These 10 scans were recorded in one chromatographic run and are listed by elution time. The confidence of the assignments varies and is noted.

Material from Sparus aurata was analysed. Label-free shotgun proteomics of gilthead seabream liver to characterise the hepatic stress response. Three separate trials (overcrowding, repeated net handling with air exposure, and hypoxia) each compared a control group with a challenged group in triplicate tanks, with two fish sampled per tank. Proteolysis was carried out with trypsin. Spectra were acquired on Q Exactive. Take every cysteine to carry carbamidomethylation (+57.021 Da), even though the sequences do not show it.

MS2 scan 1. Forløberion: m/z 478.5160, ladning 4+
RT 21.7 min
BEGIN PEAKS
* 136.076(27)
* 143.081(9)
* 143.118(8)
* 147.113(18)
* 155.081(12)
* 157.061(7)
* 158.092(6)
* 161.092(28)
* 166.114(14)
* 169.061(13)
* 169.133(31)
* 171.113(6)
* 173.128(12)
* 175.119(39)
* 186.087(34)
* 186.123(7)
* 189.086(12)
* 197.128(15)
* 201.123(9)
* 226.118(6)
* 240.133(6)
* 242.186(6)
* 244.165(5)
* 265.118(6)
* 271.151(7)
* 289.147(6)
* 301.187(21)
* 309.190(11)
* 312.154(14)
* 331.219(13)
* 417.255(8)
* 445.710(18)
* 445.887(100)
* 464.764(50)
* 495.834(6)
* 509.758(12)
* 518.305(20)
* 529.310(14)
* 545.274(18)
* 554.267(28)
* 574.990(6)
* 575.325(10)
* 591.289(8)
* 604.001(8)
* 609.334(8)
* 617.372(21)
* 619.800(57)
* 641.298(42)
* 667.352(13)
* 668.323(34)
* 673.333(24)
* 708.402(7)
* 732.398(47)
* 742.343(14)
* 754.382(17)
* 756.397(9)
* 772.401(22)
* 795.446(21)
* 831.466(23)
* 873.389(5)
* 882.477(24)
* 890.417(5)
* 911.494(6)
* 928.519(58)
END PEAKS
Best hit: TSGGRPADLKPVDVTNKR
Assignment confidence: firm
Mods: none
Calculated mass: 1910.0334 Da
Share of listed intensity explained: 33%
Backbone bonds with an ion: 10 of 17
Taxon: Sparus aurata
Annotation: 175.119 y(1) | 417.255 y(3) | 518.305 y(4) | 617.372 y(5) | 309.190 y(5) 2+ | 732.398 y(6) | 831.466 y(7) | 928.519 y(8) | 464.764 y(8) 2+ | 574.990 y(16) 3+ | 604.001 y(17) 3+ | 189.086 b(2) | 742.343 b(8) | 158.092 y(1)-NH3 | 911.494 y(8)-NH3 | 161.092 a(2) | 271.151 internal GGR | 312.154 internal PVD | 575.325 y(16) 3+ isotope

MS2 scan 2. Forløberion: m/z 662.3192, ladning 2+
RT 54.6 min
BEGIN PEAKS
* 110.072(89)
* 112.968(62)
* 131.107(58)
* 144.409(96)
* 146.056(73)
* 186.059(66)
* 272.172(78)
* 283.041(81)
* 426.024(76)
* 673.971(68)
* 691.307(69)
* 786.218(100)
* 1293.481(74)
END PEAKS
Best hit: CHFFVVFDPR
Assignment confidence: tentative
Annotation: 272.172 y(2) | 691.307 b(5) | 110.072 imm. H

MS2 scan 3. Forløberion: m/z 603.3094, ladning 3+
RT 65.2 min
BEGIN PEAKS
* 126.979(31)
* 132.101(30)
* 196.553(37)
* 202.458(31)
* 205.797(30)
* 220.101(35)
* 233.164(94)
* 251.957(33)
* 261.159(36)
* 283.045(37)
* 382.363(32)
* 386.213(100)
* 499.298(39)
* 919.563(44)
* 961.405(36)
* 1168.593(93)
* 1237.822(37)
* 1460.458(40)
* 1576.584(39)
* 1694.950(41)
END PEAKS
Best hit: LFNQHPTLNDELPNR
Assignment confidence: good
Mods: none
Calculated mass: 1806.9013 Da
Share of listed intensity explained: 40%
Backbone bonds with an ion: 4 of 14
Taxon: Sparus aurata
Annotation: 386.213 y(3) | 499.298 y(4) | 1168.593 y(10) | 261.159 b(2) | 233.164 a(2)

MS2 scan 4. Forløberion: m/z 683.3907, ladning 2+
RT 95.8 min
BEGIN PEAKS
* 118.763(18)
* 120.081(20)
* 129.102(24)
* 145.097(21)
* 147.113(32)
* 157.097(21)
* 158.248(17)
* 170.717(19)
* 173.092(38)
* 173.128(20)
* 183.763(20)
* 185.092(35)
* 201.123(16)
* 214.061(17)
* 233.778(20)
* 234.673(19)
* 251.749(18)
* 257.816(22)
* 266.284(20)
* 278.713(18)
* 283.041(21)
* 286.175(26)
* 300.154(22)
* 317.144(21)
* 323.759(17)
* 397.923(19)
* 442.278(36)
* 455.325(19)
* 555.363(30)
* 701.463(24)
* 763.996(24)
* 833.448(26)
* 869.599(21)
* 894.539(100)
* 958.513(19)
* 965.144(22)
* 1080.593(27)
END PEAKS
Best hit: TALADPELLPAVR
Assignment confidence: good
Mods: none
Calculated mass: 1364.7664 Da
Share of listed intensity explained: 33%
Backbone bonds with an ion: 5 of 12
Taxon: Sparus aurata
Annotation: 442.278 y(4) | 555.363 y(5) | 894.539 y(8) | 1080.593 y(10) | 173.092 b(2) | 286.175 b(3) | 145.097 a(2) | 300.154 internal LAD

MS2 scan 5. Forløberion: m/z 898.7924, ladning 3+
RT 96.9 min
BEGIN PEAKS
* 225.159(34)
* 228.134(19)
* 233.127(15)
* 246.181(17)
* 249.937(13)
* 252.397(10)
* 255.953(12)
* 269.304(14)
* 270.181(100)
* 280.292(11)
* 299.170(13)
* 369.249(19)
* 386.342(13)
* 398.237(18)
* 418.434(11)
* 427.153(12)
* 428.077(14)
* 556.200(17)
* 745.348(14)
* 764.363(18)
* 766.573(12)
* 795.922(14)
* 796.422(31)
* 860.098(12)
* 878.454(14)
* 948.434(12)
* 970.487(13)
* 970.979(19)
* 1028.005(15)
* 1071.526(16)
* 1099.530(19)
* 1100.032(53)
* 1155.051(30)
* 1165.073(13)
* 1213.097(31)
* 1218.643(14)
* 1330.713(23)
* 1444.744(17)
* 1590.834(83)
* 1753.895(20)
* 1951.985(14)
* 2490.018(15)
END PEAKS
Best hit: GLVVQGSNGEYPYLTEEERVEVVK
Assignment confidence: good
Mods: none
Calculated mass: 2693.3548 Da
Share of listed intensity explained: 44%
Backbone bonds with an ion: 8 of 23
Taxon: Sparus aurata
Annotation: 246.181 y(2) | 1330.713 y(11) | 1590.834 y(13) | 795.922 y(13) 2+ | 1753.895 y(14) | 970.487 y(16) 2+ | 1099.530 y(19) 2+ | 1213.097 y(21) 2+ | 270.181 b(3) | 369.249 b(4) | 1155.051 y(20)-NH3 2+ | 228.134 internal VQ

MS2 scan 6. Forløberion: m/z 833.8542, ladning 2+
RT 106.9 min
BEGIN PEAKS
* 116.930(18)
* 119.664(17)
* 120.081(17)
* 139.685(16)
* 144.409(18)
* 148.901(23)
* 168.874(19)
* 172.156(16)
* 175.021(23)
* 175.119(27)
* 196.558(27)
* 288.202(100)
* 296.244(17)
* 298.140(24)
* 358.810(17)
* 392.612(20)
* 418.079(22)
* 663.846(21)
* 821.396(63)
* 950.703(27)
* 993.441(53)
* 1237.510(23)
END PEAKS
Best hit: DSLNDEGDWTMDIR
Assignment confidence: good
Mods: none
Calculated mass: 1665.6941 Da
Share of listed intensity explained: 48%
Backbone bonds with an ion: 5 of 13
Taxon: Sparus aurata
Annotation: 175.119 y(1) | 288.202 y(2) | 821.396 y(6) | 993.441 y(8) | 1237.510 y(10) | 298.140 b(3)-H2O

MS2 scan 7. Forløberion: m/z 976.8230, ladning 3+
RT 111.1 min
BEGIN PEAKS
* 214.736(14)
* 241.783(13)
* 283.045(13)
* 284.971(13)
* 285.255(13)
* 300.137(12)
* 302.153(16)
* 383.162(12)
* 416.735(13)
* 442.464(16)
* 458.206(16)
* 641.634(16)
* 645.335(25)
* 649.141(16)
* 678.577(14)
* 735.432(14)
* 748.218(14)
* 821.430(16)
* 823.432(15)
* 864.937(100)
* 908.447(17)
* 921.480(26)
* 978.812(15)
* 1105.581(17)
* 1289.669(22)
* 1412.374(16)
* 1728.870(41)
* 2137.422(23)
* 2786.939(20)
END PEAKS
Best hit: MGLSNQDEVLLPLDNPSGNITGTVCRK
Assignment confidence: tentative
Annotation: 821.430 y(7) | 1105.581 y(10) | 1289.669 y(12) | 645.335 y(12) 2+ | 1728.870 y(16) | 864.937 y(16) 2+ | 921.480 y(17) 2+ | 302.153 b(3)

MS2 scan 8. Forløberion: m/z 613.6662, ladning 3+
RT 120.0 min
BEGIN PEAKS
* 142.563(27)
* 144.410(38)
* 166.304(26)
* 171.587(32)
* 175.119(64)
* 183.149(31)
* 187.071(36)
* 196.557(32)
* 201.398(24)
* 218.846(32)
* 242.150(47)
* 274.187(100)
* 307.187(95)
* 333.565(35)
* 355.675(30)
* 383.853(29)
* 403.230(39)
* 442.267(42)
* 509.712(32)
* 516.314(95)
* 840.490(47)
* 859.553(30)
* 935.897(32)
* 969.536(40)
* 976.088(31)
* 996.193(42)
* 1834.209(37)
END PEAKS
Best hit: LQTLDLGEEGGIPLEVR
Assignment confidence: firm
Mods: none
Calculated mass: 1837.9785 Da
Share of listed intensity explained: 49%
Backbone bonds with an ion: 8 of 16
Taxon: Sparus aurata
Annotation: 175.119 y(1) | 274.187 y(2) | 403.230 y(3) | 516.314 y(4) | 307.187 y(5) 2+ | 840.490 y(8) | 969.536 y(9) | 242.150 b(2) | 187.071 internal GE

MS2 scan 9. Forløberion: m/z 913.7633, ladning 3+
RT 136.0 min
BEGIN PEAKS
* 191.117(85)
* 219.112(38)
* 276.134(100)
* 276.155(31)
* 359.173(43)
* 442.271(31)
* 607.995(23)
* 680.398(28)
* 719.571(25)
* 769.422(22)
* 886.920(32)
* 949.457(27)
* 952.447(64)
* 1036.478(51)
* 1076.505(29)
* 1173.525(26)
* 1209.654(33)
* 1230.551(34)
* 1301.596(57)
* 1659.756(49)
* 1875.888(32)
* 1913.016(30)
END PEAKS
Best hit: AFGAGADFVMLGGMLAGHSESGGETIEK
Assignment confidence: good
Mods: none
Calculated mass: 2738.2680 Da
Share of listed intensity explained: 72%
Backbone bonds with an ion: 11 of 27
Taxon: Sparus aurata
Annotation: 276.155 y(2) | 949.457 y(9) | 1036.478 y(10) | 1173.525 y(11) | 1230.551 y(12) | 1301.596 y(13) | 1659.756 y(17) | 886.920 y(18) 2+ | 952.447 y(19) 2+ | 219.112 b(2) | 276.134 b(3) | 191.117 a(2) | 359.173 internal MLGG

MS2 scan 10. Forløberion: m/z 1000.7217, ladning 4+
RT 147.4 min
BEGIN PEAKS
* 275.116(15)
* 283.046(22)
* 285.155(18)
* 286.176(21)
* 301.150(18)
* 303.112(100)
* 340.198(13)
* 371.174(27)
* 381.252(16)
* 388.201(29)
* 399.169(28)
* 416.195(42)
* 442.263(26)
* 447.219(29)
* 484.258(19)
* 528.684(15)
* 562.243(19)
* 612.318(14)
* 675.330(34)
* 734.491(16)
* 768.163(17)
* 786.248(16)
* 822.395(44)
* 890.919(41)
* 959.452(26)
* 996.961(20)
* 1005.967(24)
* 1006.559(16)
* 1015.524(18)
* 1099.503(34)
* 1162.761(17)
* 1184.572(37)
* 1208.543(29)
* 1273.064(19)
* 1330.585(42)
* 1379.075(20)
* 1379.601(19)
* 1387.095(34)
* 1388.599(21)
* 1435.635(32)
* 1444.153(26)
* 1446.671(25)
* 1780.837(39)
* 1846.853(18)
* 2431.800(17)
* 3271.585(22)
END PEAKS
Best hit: GNMILATLNSVLNDESMWETPHTFNPQHFLDQDGK
Assignment confidence: good
Mods: none
Calculated mass: 3998.8567 Da
Share of listed intensity explained: 52%
Backbone bonds with an ion: 12 of 34
Taxon: Sparus aurata
Annotation: 447.219 y(4) | 562.243 y(5) | 675.330 y(6) | 822.395 y(7) | 959.452 y(8) | 1184.572 y(10) | 1780.837 y(15) | 890.919 y(15) 2+ | 1005.967 y(17) 2+ | 1387.095 y(23) 2+ | 303.112 b(3) | 416.195 b(4) | 1015.524 b(10) | 301.150 y(3)-H2O | 996.961 y(17)-H2O 2+ | 399.169 b(4)-NH3 | 275.116 a(3) | 388.201 a(4) | 286.176 internal LAT